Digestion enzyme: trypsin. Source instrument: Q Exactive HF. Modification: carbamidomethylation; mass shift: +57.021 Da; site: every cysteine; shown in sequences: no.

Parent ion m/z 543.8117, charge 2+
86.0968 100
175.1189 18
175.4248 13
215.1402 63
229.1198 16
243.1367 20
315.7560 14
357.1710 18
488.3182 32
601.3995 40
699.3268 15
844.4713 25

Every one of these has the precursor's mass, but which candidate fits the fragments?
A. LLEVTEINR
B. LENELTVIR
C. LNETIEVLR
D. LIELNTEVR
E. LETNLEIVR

Choice B (LENELTVIR).

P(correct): 99%
Fragment assignments:
175.1189  y1
488.3182  y4
601.3995  y5
243.1367  b2
357.1710  b3
215.1402  a2
86.0968  imm(L/I)